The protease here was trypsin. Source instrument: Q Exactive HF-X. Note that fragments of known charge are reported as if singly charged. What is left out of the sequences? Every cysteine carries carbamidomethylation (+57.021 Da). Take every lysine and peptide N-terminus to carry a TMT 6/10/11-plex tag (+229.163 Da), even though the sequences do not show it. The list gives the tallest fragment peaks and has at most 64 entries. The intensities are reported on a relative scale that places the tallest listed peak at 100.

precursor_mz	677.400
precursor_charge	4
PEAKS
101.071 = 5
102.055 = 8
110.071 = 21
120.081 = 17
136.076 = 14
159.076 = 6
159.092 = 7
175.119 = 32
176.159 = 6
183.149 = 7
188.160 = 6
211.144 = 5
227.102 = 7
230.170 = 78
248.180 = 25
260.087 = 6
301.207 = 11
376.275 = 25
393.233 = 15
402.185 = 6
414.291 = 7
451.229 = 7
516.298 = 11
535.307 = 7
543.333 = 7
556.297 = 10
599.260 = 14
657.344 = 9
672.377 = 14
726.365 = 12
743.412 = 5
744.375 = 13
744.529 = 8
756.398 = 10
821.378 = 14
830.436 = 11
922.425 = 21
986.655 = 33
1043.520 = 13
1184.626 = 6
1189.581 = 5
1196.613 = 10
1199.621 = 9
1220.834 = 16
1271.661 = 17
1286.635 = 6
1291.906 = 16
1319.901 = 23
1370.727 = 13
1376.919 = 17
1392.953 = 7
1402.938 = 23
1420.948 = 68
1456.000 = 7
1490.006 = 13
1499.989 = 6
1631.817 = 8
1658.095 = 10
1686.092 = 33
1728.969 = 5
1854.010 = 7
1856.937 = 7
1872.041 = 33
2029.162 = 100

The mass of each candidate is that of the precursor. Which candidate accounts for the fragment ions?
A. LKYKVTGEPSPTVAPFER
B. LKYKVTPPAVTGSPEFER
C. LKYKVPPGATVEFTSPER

Answer B: LKYKVTPPAVTGSPEFER. Matched ions (b and y): 6 for A, 10 for B and 3 for C.

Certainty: very high, 99%
Annotation: imm E 102.06, imm F 120.08, imm Y 136.08, y1 175.12, cleaved tag 230.17, y7-H2O++ 402.19, y3 451.23, y7 821.38, y8 922.43, y11 1189.58, b4 1220.83, y12 1286.64, a5 1291.91, b5 1319.90, a6 1392.95, b6-H2O 1402.94, b6 1420.95, b7-H2O 1499.99, a9 1658.10, b9 1686.09